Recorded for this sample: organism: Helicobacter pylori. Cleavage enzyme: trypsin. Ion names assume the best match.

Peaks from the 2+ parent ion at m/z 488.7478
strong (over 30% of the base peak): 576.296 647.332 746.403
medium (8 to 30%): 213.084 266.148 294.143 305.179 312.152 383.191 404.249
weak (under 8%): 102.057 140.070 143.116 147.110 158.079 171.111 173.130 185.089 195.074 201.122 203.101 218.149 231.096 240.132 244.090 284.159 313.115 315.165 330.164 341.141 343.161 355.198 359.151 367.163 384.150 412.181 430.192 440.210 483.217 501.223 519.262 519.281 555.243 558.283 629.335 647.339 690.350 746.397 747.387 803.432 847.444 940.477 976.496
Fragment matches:
mz,ion
102.057,a1
143.116,int. VA-CO
171.111,int. VA
201.122,y2-NH3
203.101,a2
213.084,b2-H2O
218.149,y2
231.096,b2
244.090,int. AGD
305.179,y3
312.152,b3-H2O
315.165,y7-H2O(2+)
330.164,b3
343.161,int. VAGD
383.191,b4-H2O
404.249,y4
440.210,b5-H2O
519.281,y5
555.243,b6-H2O
558.283,y6-H2O
576.296,y6
629.335,y7-H2O
647.339,y7
746.403,y8
847.444,y9
976.496,p
ID: ETVAGDVSAK
P(correct): 99%
Modified residues: none | Monoisotopic mass: 975.4873 Da | Explained intensity: 56% | Neutral mass: 975.481 Da